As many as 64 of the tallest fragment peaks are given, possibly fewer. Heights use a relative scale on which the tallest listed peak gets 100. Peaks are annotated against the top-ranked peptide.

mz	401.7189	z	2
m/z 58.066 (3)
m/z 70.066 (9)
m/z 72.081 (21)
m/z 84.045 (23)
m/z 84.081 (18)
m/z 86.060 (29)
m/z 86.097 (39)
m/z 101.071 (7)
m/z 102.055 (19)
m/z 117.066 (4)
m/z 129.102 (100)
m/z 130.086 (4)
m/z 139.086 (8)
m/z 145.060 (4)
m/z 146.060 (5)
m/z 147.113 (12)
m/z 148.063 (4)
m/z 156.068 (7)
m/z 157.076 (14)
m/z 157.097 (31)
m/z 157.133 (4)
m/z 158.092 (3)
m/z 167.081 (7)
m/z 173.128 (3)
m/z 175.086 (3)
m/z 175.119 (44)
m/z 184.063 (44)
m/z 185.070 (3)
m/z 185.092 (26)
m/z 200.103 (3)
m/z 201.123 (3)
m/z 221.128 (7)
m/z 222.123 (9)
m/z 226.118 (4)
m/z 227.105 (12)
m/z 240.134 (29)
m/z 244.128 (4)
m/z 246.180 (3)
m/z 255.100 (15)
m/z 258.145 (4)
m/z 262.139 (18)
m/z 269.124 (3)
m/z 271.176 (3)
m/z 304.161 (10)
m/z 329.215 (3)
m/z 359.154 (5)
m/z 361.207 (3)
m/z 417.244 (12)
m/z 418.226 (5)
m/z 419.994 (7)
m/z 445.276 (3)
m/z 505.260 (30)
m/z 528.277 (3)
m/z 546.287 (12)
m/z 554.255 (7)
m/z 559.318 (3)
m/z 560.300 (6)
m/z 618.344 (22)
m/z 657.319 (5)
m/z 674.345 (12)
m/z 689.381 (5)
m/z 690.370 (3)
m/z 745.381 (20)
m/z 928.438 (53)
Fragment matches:
129.102: y1-H2O
86.097: imm. L/I
84.045: imm. Q-NH3
84.081: imm. K-NH3
147.113: y1
101.071: imm. Q
560.300: y5
130.086: y1-NH3
258.145: y2-NH3
528.277: b5
445.276: y4
Putative peptide: IQ(+0.98)DGLQK (more likely than not)
Precursor neutral mass: 801.423 Da

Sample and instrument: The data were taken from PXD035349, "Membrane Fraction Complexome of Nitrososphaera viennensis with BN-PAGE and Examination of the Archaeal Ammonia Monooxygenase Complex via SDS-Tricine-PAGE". The sample derives from Nitrososphaera viennensis EN76. The sample: strain: EN76; material: membrane fraction; medium: freshwater medium with ammonium chloride and pyruvate; setting: continuous bioreactor culture; extract: n-dodecyl-beta-D-maltoside solubilised membrane proteins, gel bands. The proteins had been digested by trypsin. Instrument of acquisition: Q Exactive HF. Fragments with a clear isotope pattern were recalculated as singly charged ions.